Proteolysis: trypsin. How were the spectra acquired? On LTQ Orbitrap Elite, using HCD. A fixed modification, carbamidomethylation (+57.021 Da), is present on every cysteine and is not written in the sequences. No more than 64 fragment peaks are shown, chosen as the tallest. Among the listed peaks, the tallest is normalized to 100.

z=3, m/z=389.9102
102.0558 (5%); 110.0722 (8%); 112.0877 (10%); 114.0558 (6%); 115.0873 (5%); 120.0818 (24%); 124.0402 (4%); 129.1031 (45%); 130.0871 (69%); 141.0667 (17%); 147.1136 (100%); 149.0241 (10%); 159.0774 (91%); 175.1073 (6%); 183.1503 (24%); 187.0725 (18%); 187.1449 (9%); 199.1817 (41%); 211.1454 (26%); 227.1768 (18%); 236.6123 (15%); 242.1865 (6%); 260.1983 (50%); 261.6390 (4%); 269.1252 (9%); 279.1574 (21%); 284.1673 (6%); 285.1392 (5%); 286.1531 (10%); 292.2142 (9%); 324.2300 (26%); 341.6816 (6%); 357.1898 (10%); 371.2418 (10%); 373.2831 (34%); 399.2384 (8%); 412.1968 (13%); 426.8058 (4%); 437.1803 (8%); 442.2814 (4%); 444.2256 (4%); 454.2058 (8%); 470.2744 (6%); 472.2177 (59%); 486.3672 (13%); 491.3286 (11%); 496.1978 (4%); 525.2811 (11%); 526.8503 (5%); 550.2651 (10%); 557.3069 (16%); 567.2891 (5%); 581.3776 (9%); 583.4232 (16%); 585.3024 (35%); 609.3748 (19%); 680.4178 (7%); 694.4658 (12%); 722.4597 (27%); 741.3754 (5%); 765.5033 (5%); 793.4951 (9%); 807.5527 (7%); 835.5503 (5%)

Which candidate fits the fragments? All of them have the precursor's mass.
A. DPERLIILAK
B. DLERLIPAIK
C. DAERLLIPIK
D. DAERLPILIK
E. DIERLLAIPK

DAERLPILIK, labeled D.

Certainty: 99%
Peak annotations: 147.1136: y(1), 260.1983: y(2), 373.2831: y(3), 187.1449: y(3)^2+, 486.3672: y(4), 583.4232: y(5), 292.2142: y(5)^2+, 426.8058: y(7)^2+, 491.3286: y(8)^2+, 526.8503: y(9)^2+, 187.0725: b(2), 472.2177: b(4), 236.6123: b(4)^2+, 585.3024: b(5), 341.6816: b(6)^2+, 129.1031: y(1)-H2O, 130.0871: y(1)-NH3, 242.1865: y(2)-H2O, 454.2058: b(4)-H2O, 567.2891: b(5)-H2O, 159.0774: a(2), 444.2256: a(4), 557.3069: a(5), 183.1503: internal LP-CO, 199.1817: internal IL-CO, 211.1454: internal LP, 227.1768: internal IL, 286.1531: internal ER, 324.2300: internal LPI, 357.1898: internal AER, 399.2384: internal ERL, 470.2744: internal AERL, 102.0558: imm. E, 112.0877: imm. R-NH3